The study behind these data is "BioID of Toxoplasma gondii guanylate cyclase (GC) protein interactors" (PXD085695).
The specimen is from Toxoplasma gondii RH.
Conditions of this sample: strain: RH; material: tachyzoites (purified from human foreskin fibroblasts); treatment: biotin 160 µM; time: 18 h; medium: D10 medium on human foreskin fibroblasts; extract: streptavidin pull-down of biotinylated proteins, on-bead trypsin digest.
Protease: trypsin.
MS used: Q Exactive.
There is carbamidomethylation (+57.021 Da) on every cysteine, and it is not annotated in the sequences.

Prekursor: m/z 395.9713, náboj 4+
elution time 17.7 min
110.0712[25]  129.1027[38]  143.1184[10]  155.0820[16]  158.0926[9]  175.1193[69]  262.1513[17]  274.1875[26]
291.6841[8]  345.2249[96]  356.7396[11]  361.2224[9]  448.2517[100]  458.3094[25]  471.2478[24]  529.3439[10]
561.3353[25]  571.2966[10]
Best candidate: NRDGKPGAAGQALAVR (strong, 90%)
Modifications: none
Calculated monoisotopic mass: 1579.8543 Da
Precursor error: +1.1 ppm
Matched intensity: 50%
Bond coverage: 6 of 15
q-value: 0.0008
Matched peaks:
ion	m/z
y1	175.12
y2	274.19
y3	345.22
y4	458.31
y5	529.34
b5	571.30
y1-NH3	158.09
internal PG	155.08